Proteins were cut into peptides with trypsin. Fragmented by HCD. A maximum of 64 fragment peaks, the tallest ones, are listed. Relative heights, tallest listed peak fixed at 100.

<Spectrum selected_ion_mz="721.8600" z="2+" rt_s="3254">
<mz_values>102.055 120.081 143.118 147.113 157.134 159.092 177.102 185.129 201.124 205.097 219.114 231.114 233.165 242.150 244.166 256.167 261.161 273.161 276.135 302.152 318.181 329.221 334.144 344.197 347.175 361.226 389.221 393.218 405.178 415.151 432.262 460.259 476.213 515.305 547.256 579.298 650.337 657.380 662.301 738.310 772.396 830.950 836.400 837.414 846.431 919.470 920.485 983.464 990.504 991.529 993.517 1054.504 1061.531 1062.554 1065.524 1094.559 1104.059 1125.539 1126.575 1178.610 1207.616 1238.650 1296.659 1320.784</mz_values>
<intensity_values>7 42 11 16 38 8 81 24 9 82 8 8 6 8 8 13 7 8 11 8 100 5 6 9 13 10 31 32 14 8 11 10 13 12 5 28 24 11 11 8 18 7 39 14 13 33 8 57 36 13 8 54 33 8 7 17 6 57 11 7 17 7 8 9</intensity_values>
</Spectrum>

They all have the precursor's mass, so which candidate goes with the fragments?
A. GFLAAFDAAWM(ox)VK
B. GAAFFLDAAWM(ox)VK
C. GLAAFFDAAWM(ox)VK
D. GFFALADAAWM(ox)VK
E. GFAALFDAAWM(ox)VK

Option: A; peptide: GFLAAFDAAWM(ox)VK.

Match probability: 0.99
Peak assignments:
| m/z | ion |
|---|---|
| 147.11 | y1 |
| 393.22 | y3 |
| 579.30 | y4 |
| 650.34 | y5 |
| 836.40 | y7 |
| 983.46 | y8 |
| 1054.50 | y9 |
| 1125.54 | y10 |
| 205.10 | b2 |
| 318.18 | b3 |
| 389.22 | b4 |
| 460.26 | b5 |
| 329.22 | y3-CH4SO |
| 772.40 | y7-CH4SO |
| 919.47 | y8-CH4SO |
| 990.50 | y9-CH4SO |
| 177.10 | a2 |
| 361.23 | a4 |
| 432.26 | a5 |
| 157.13 | int. LA-CO |
| 185.13 | int. LA |
| 219.11 | int. AF |
| 233.17 | int. FL-CO |
| 256.17 | int. LAA |
| 261.16 | int. FL |
| 405.18 | int. AAFD |
| 120.08 | immonium F |
| 159.09 | immonium W |